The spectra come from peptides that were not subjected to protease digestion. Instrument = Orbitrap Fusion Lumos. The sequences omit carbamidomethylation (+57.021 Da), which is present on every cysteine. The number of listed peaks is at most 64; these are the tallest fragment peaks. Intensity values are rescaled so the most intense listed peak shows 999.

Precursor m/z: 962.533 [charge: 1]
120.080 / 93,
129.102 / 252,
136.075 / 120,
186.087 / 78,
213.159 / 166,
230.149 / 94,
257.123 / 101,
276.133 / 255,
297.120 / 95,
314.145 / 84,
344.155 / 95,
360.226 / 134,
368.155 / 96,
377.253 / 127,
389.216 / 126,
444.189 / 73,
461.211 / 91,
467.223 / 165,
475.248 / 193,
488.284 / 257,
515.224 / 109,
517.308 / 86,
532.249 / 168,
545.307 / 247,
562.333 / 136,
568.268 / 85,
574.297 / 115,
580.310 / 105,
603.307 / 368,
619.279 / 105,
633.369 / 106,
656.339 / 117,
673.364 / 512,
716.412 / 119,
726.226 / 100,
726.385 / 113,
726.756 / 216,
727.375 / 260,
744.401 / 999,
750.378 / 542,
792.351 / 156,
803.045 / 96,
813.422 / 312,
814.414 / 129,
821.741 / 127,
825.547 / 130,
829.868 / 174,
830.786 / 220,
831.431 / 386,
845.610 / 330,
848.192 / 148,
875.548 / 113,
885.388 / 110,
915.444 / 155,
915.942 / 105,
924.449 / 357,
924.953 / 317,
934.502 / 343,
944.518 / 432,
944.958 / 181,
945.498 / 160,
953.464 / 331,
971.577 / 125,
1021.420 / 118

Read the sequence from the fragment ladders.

In neutral form, the 1+ precursor at m/z 962.533 has a mass of 961.526 Da.

y ions: C-terminus first, starting mass water plus a proton (19.018):
y(n) 475.248: +456.230 = a gap that this step does not resolve
y(n) 603.307: +128.059 = Q
y(n) 750.378: +147.071 = F
MH+ minus the last y ion: 212.15 = a gap that may be L/I + V (this step gives no order)

Beginning at a proton (1.007), read the b ions from the N-terminus:
b2 213.159: +212.152 = a gap that may be L/I + V (this step gives no order)
b3 360.226: +147.067 = F
b4 488.284: +128.058 = Q
b5 545.307: +57.023 = G
b6 673.364: +128.057 = Q
b7 744.401: +71.037 = A
b8 831.431: +87.030 = S
The whole peptide (MH+ - H2O) lies 113.09 above the last b ion, matching L/I

Sequence with mass gaps: [212.152 Da]FQGQASL. Mass does not tell L from I, so L stands for either.

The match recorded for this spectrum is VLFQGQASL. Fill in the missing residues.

212.152 Da is VL, whose residues add up to 212.152.
Whole peptide: calculated 961.523 Da, measured 961.526.

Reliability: 0.99
Fragment matches: 120.080 -> imm F, 186.087 -> int(QG), 213.159 -> b2, 257.123 -> int(GQA), 276.133 -> int(FQ), 314.145 -> int(QGQ), 344.155 -> int(GQAS), 360.226 -> b3, 389.216 -> int(LFQ), 461.211 -> int(FQGQ), 475.248 -> y5, 488.284 -> b4, 517.308 -> a5, 545.307 -> b5, 603.307 -> y6, 656.339 -> b6-NH3, 673.364 -> b6, 726.385 -> b7-H2O, 727.375 -> b7-NH3, 744.401 -> b7, 750.378 -> y7, 813.422 -> b8-H2O, 814.414 -> b8-NH3, 831.431 -> b8, 944.518 -> parent-H2O, 945.498 -> parent-NH3